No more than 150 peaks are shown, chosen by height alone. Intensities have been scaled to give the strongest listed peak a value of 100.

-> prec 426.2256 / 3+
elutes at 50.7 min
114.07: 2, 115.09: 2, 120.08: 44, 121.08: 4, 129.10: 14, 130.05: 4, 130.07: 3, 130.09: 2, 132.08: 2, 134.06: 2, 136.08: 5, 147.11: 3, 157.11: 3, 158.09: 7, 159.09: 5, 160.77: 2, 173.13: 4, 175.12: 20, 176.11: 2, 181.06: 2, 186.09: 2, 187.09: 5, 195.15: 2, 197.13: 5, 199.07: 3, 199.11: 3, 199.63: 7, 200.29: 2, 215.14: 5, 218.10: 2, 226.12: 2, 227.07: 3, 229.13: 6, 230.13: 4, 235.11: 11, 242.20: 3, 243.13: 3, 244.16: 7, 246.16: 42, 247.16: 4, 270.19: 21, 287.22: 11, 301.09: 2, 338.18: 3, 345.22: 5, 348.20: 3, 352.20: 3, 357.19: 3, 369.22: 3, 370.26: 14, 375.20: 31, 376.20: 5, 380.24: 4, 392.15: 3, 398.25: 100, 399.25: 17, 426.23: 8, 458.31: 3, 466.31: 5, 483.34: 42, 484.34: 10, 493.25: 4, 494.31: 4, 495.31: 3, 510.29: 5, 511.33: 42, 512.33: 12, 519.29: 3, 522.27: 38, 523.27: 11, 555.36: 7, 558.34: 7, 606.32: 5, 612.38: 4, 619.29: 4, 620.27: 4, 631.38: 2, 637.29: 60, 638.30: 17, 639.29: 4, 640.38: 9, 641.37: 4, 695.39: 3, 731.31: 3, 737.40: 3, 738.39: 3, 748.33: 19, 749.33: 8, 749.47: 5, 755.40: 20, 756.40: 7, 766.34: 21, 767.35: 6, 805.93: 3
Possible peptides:
#1 RLQIEDFEAR [99%]
Theoretical neutral mass: 1275.6571 Da
Cleavages seen: 8 of 9
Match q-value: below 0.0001
Species: Homo sapiens
Peak identities:
m/z 175.12: y1
m/z 246.16: y2
m/z 375.20: y3
m/z 522.27: y4
m/z 637.29: y5
m/z 766.34: y6
m/z 270.19: b2
m/z 398.25: b3
m/z 199.63: b3^2
m/z 511.33: b4
m/z 640.38: b5
m/z 755.40: b6
m/z 157.11: y1-18
m/z 158.09: y1-17
m/z 229.13: y2-17
m/z 357.19: y3-18
m/z 619.29: y5-18
m/z 748.33: y6-18
m/z 380.24: b3-18
m/z 242.20: a2
m/z 370.26: a3
m/z 483.34: a4
m/z 612.38: a5
m/z 426.23: p^3
m/z 215.14: IE-28 internal
m/z 243.13: IE internal
m/z 392.15: EDF internal
m/z 120.08: imm(F)
m/z 121.08: imm(F) M+1
m/z 247.16: y2 M+1
m/z 376.20: y3 M+1
m/z 399.25: b3 M+1
m/z 484.34: a4 M+1
m/z 512.33: b4 M+1
m/z 523.27: y4 M+1
m/z 638.30: y5 M+1
m/z 749.33: y6-18 M+1
m/z 756.40: b6 M+1
m/z 767.35: y6 M+1

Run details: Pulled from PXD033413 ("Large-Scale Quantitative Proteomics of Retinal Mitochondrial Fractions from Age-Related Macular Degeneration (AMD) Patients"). The sample derives from Homo sapiens. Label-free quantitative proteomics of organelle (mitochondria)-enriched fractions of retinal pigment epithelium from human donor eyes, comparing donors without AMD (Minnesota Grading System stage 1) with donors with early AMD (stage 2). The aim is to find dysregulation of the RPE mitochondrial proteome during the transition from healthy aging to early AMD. Recorded for this sample: material: retinal pigment epithelium, organelle-enriched fraction; clinical group: early AMD (Minnesota Grading System stage 2). Proteins were proteolysed with trypsin. Acquisition was done on Orbitrap Fusion Lumos.